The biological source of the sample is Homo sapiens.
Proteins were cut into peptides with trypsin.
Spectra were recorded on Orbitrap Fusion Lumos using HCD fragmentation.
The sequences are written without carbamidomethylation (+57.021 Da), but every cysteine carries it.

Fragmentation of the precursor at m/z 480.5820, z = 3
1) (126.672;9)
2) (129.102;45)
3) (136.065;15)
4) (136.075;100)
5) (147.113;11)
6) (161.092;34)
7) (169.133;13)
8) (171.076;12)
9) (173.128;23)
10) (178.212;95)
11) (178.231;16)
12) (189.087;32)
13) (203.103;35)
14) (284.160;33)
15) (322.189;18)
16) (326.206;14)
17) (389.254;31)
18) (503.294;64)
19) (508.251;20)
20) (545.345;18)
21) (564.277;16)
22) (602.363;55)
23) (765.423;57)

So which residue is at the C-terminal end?
Lysine, symbol K.

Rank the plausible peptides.
TSLMNQYVNK(+114.04)K
ID confidence: 0.99
Other candidates: none in contention

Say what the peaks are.
m/z 129.10: y(1)-H2O
m/z 136.08: Y immonium
m/z 147.11: y(1)
m/z 161.09: a(2)
m/z 171.08: b(2)-H2O
m/z 189.09: b(2)
m/z 284.16: b(3)-H2O
m/z 389.25: y(2)
m/z 503.29: y(3)
m/z 602.36: y(4)
m/z 765.42: y(5)

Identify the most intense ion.
m/z 136.075 represents Y immonium, namely the immonium ion of tyrosine.

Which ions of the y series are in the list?
y1, y2, y3, y4 and y5.

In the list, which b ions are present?
b2.

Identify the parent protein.
Ras-related protein Rab-7a (RAB7A, P51149), residues 22 to 32.